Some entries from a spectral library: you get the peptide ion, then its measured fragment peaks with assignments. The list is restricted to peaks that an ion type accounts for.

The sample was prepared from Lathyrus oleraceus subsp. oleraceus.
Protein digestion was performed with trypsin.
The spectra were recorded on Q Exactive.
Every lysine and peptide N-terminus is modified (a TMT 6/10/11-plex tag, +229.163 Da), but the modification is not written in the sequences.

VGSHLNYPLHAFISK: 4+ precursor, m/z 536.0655
110.0716: 100.0 imm. H | 120.0810: 25.5 imm. F | 136.0757: 11.7 imm. Y
230.1702: 54.7 cleaved tag | 329.2377: 2.6 b1 | 376.2754: 41.1 y1
386.2607: 2.6 b2 | 463.3079: 11.0 y2 | 473.2921: 7.7 b3
576.3943: 5.7 y3 | 582.3548: 11.9 a4 | 610.3514: 15.6 b4
723.4355: 3.2 b5 | 723.4582: 5.9 y4 | 794.4973: 3.1 y5
837.4791: 21.3 b6 | 972.5441: 6.6 a7 | 1000.5422: 12.1 b7
1097.6011: 7.8 b8
Conf.: 0.99

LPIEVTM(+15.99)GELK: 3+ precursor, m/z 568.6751
183.1127: 8.5 internal VT-H2O | 183.1493: 7.0 internal PI-CO | 201.1233: 5.7 internal VT
205.0641: 6.9 internal M(+15.99)G | 211.1440: 4.9 internal PI | 230.1701: 75.7 cleaved tag
249.0898: 4.2 internal TM(+15.99) | 306.1113: 2.6 internal TM(+15.99)G | 315.2591: 23.7 a1
334.1065: 3.2 internal M(+15.99)GE | 340.1863: 8.1 internal PIE | 343.2539: 72.9 b1
376.2754: 61.3 y1 | 440.3069: 19.4 b2 | 489.3595: 50.8 y2
525.3954: 12.0 a3 | 553.3908: 42.9 b3 | 600.3912: 3.5 y3-H2O
618.4023: 12.8 y3 | 654.4381: 17.2 a4 | 657.4129: 5.5 y4-H2O
675.4231: 42.0 y4 | 682.4333: 100.0 b4 | 753.5074: 5.5 a5
758.4592: 10.5 y5-CH4SO | 781.4999: 18.4 b5 | 859.5065: 4.5 y6-CH4SO
864.5363: 8.6 b6-H2O | 882.5498: 7.6 b6
Conf.: 0.99

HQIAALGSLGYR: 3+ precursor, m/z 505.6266
110.0713: 2.8 imm. H | 112.0871: 1.4 imm. R-NH3 | 136.0757: 7.5 imm. Y
145.0608: 1.4 internal GS | 157.1335: 3.5 internal IA-CO | 158.0923: 7.3 y1-NH3
171.1128: 2.4 internal LG | 175.1190: 12.0 y1 | 185.1283: 2.4 internal IA
193.0971: 6.9 internal GY-CO | 221.0920: 3.9 internal GY | 230.1700: 21.8 cleaved tag
240.1341: 4.0 internal LGS-H2O | 242.1498: 2.0 internal QI | 258.1444: 4.2 internal LGS
315.1655: 2.2 internal GSLG | 321.1554: 5.6 y2-NH3 | 338.1816: 1.4 y2
339.2340: 8.9 a1 | 367.2288: 55.6 b1 | 375.7261: 1.6 b5++
378.1764: 6.9 y3-NH3 | 395.2037: 7.6 y3 | 467.2929: 16.5 a2
491.2600: 3.1 y4-NH3 | 495.2877: 100.0 b2 | 508.2879: 5.6 y4
580.3765: 51.4 a3 | 595.3188: 7.2 y5 | 608.3717: 31.8 b3
634.3312: 3.2 y6-H2O | 635.3181: 2.3 y6-NH3 | 652.3411: 35.5 y6
662.3786: 2.2 b4-NH3 | 679.4089: 31.7 b4 | 750.4451: 9.3 b5
765.4260: 11.7 y7 | 836.4619: 14.7 y8 | 907.5004: 10.4 y9
Conf.: 0.99

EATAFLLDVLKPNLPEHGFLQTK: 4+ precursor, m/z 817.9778
110.0716: 44.4 imm. H | 120.0810: 27.0 imm. F | 195.0876: 10.3 internal HG
212.1029: 16.0 internal PN | 230.1701: 100.0 cleaved tag | 325.1869: 9.4 internal PNL
331.2178: 6.2 a1 | 342.1559: 6.0 internal HGF | 359.2128: 16.3 b1
376.2754: 25.0 y1 | 430.2502: 14.4 b2 | 471.3492: 8.3 internal LK
477.3233: 35.5 y2 | 531.2968: 20.1 b3 | 570.4159: 8.2 internal VLK
584.3246: 6.9 b4-H2O | 588.3554: 11.9 y3-NH3 | 602.3345: 56.8 b4
605.3820: 34.7 y3 | 682.4452: 7.8 internal LKPN | 685.4468: 12.6 internal DVLK
718.4652: 29.0 y4 | 721.4058: 10.6 a5 | 749.4026: 78.7 b5
862.4861: 49.6 b6 | 865.5334: 15.8 y5 | 922.5557: 41.3 y6
975.5733: 10.4 b7 | 1059.6180: 20.5 y7 | 1090.5991: 51.3 b8
1189.6730: 15.5 b9 | 1302.7581: 7.7 b10 | 1632.0128: 13.4 a11
1660.0094: 82.4 b11 | 1871.1024: 30.3 b13 | 1984.1760: 11.4 b14
2210.2805: 12.1 b16
Conf.: 0.99

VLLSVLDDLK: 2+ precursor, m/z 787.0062
230.1702: 100.0 cleaved tag | 296.1964: 1.9 internal LLS-H2O | 301.2437: 35.1 a1
314.2064: 2.5 internal LLS | 329.2385: 55.8 b1 | 344.1441: 3.8 internal LDD
376.2756: 34.3 y1 | 414.3277: 6.7 a2 | 442.3226: 48.2 b2
489.3600: 43.4 y2 | 527.4122: 4.0 a3 | 555.4068: 27.6 b3
604.3869: 20.8 y3 | 614.4437: 3.2 a4 | 624.4280: 11.2 b4-H2O
642.4395: 29.5 b4 | 713.5130: 4.6 a5 | 719.4142: 9.5 y4
723.4955: 7.2 b5-H2O | 741.5072: 8.9 b5 | 832.4985: 12.8 y5
854.5923: 5.8 b6 | 931.5656: 5.9 y6 | 969.6185: 9.7 b7
1018.5977: 13.4 y7 | 1084.6411: 12.8 b8 | 1131.6815: 8.6 y8
1244.7723: 5.3 y9 | 1572.9978: 25.3 precursor
Conf.: 0.99

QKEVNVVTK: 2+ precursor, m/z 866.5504
230.1699: 60.7 cleaved tag | 358.2277: 9.2 b1 | 376.2762: 16.0 y1
477.3229: 28.4 y2 | 529.3229: 7.8 b5++ | 687.4963: 7.5 a2
687.9404: 12.7 y8++ | 715.4874: 10.2 b2 | 844.5317: 24.5 b3
1057.6381: 20.3 b5 | 1156.7164: 16.0 b6 | 1732.0984: 100.0 precursor
Conf.: 0.99